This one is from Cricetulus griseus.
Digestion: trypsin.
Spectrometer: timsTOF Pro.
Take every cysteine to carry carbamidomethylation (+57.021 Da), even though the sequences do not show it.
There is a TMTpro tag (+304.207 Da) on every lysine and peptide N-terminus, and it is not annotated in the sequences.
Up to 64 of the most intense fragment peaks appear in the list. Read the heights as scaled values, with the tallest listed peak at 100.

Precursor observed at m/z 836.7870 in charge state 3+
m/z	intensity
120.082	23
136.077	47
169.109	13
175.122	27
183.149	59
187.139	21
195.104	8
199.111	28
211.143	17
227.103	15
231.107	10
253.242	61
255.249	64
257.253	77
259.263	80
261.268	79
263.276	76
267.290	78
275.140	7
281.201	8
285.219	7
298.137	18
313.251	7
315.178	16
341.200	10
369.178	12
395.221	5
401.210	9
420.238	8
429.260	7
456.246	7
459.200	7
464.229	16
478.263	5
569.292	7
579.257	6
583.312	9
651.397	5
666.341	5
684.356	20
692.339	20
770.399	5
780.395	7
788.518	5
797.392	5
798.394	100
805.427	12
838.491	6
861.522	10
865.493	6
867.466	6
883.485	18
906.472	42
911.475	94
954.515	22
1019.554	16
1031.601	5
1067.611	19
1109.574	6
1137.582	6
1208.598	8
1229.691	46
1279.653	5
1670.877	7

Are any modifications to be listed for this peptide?
No, nothing to report.

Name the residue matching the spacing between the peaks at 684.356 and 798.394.
Difference 114.038, in line with asparagine (N) (residue mass 114.043).

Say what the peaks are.
y1 at 175.122, y4 at 464.229, y5 at 579.257, y6 at 692.339, y7 at 805.427, y8 at 906.472, y9 at 1019.554, y11 at 1229.691, b1 at 420.238, b2 at 583.312, b3 at 684.356, b4 at 798.394, b5 at 911.475, b7 at 1137.582, b8 at 1208.598, b9 at 1279.653, y3-H2O at 315.178, y18-H2O(2+) at 954.515, b3-H2O at 666.341, b4-H2O at 780.395, a4 at 770.399, a5 at 883.485, a7 at 1109.574, int PEAA at 369.178, immonium Y at 136.077

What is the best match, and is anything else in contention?
DYTNLPEAAPLLTILDMSAR (confidence 0.99)

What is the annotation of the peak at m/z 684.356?
The ion b3 gives the peak at m/z 684.356; it corresponds to the first 3 residues (DYT), charge 1+.

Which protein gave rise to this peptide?
Nucleoredoxin (Nxn, A0A8C2M2Q5), residues 384 to 403 (other genes whose proteins hold it: 1).

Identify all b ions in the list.
b1, b2, b3, b4, b5, b7, b8 and b9.